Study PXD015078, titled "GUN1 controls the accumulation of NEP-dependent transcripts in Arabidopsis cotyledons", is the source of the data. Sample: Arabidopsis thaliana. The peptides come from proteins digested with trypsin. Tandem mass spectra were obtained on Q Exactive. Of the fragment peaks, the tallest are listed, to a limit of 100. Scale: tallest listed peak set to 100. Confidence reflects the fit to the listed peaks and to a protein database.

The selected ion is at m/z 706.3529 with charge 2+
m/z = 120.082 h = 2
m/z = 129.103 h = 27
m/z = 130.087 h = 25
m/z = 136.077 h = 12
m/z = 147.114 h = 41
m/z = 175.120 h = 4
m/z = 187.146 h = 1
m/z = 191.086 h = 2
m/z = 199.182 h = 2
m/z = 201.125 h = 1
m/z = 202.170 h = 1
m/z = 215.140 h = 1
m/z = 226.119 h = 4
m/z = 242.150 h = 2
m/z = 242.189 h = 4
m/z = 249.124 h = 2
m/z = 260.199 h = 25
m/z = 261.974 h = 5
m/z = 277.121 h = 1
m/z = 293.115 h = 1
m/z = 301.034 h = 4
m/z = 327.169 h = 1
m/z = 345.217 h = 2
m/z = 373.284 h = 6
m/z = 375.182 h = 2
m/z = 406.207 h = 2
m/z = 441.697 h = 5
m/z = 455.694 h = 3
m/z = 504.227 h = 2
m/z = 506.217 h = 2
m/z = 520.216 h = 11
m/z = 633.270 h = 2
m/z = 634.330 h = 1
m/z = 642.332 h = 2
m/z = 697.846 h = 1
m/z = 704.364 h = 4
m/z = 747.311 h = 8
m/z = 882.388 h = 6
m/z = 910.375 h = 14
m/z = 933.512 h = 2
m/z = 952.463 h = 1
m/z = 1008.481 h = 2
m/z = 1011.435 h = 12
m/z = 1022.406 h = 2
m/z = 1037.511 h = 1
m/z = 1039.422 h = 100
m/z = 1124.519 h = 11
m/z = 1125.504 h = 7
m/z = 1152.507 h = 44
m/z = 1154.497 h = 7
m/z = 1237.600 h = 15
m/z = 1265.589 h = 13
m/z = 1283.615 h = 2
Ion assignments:
- y1 +K, 147.11
- y2 +I, 260.20
- y3 +I, 373.28
- y9, 1037.51
- b3 +SMR, 375.18
- b4 +E, 504.23
- b5 +E, 633.27
- b7 +GG, 747.31
- b8 +Y, 910.38
- b8++, 455.69
- b9 +E, 1039.42
- b9++, 520.22
- b10 +I, 1152.51
- b11 +I, 1265.59
- y1-H2O, 129.10
- y1-NH3, 130.09
- y2-H2O, 242.19
- b9-NH3, 1022.41
- a2, 191.09
- a8, 882.39
- a10, 1124.52
- a11, 1237.60
- p-NH3++, 697.85
- int YE, 293.12
- immonium Y, 136.08
Interpretation: SMREEGGYEIIK
Confidence in the match: high, 99%
Calculated mass: 1410.6813 Da | Precursor error: +7.0 ppm | Matched intensity: 82% | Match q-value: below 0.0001 | Order taken from the database: S1-R3